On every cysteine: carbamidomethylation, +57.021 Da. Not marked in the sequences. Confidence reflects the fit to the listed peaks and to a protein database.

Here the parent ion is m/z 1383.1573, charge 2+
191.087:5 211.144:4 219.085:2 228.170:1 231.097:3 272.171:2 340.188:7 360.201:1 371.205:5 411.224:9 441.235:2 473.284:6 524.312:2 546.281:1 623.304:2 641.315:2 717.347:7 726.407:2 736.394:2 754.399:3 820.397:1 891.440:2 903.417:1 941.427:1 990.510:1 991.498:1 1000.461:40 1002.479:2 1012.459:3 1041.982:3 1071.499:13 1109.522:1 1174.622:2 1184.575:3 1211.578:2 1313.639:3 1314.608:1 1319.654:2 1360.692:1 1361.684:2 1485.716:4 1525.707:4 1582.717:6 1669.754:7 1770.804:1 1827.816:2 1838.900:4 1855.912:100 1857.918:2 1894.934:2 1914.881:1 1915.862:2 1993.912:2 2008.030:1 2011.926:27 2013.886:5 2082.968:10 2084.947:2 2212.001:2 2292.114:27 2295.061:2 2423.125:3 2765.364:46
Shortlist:
1. TELPLEAPSGTSGPDELAPGEGGGWGGAR (prob. 99%)
Mods: none | Formula: C118H181N33O44 | Matched intensity: 40% | Backbone bonds with an ion: 20 of 28 | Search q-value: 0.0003 | From protein: Molecular chaperone Hsp90 (SRIMR7_16025, A0ABY3Z5E6) | Position in protein: 419-447
Matched peaks: 231.097 b2, 340.188 int ELP, 360.201 y4, 411.224 int PLEA, 441.235 b4, 546.281 y5, 623.304 int PDELAP, 717.347 y8, 726.407 a7, 736.394 b7-H2O, 754.399 b7, 903.417 y10, 1000.461 y11, 1041.982 y23^2+, 1071.499 y12, 1184.575 y13, 1211.578 y26^2+, 1313.639 y14, 1319.654 b14-H2O, 1525.707 y16, 1582.717 y17, 1669.754 y18, 1770.804 y19, 1827.816 y20, 1914.881 y21, 1993.912 y22-H2O, 2011.926 y22, 2082.968 y23, 2212.001 y24

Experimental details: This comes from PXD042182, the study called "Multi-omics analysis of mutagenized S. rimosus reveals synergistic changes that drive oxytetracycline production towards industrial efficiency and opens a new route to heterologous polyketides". Organism: Streptomyces rimosus subsp. rimosus. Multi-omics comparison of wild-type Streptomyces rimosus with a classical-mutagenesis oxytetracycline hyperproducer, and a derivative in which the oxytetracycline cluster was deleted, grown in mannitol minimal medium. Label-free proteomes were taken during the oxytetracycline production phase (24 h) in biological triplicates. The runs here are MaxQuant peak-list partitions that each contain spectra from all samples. Recorded for this sample: material: cells. The proteins were cleaved with trypsin. MS used: Q Exactive HF. Charge deconvolution was applied to those fragments whose charge was readable.